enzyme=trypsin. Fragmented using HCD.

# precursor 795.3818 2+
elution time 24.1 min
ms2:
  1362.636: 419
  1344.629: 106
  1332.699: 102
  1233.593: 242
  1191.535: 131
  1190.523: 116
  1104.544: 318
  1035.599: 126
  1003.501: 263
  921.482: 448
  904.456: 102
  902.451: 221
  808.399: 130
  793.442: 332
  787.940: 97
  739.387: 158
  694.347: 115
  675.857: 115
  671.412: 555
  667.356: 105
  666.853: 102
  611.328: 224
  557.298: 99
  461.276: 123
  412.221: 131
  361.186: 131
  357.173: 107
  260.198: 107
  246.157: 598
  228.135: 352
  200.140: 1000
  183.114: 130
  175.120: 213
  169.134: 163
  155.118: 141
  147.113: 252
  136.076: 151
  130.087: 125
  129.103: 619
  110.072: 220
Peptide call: NIEETTYQHIDAR (near certain)
Theoretical neutral mass: 1588.7481 Da | Precursor mass error: +0.6 ppm | Cleavages seen: 10 of 12 | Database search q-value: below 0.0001 | Observed mass: 1588.749 Da
Annotated peaks: 175.120 y(1) +R, 246.157 y(2) +A, 361.186 y(3) +D, 611.328 y(5) +HI, 739.387 y(6) +Q, 902.451 y(7) +Y, 1003.501 y(8) +T, 1104.544 y(9) +T, 1233.593 y(10) +E, 1362.636 y(11) +E, 228.135 b(2) +NI, 200.140 a(2), 110.072 imm H, 136.076 imm Y